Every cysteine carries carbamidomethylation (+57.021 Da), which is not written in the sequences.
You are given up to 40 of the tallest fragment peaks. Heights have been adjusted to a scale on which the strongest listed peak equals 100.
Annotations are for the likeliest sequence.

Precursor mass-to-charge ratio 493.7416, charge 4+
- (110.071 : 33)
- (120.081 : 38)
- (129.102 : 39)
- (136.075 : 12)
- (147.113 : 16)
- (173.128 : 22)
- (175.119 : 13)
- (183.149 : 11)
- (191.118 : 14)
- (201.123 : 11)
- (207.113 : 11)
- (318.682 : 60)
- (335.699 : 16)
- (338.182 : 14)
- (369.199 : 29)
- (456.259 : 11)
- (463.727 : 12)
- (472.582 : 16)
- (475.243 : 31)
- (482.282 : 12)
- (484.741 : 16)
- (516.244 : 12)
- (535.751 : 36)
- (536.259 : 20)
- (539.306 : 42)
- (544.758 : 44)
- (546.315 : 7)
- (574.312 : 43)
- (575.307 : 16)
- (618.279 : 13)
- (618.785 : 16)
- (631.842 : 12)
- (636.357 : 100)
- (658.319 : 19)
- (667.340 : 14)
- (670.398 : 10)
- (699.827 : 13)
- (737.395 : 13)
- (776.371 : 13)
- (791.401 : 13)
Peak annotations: imm(H) 110.071, a2 173.128, y1 175.119, b2 201.123, y6 2+ 318.682, b3 338.182, y3 369.199, b9-H2O 2+ 463.727, b4 475.243, y4 482.282, b10 2+ 516.244, b11-H2O 2+ 535.751, b11-H2O 2+ isotope 536.259, y5 539.306, b11 2+ 544.758, a5 546.315, b5 574.312, b5 isotope 575.307, b12 2+ 618.279, b12 2+ isotope 618.785, y6 636.357, y14 2+ 699.827, y7 737.395
Ranking:
- SLHHVPDSASGM[Oxidation]TPGLGHR - firm, 99%
Monoisotopic mass: 1970.9381 Da | Precursor neutral mass: 1970.937 Da

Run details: The sample: run type: standard; material: synthetic tryptic peptide pool. The mass spectrometer used was Orbitrap Fusion ETD, with HCD as the fragmentation method. Sample: chemically synthesised peptides.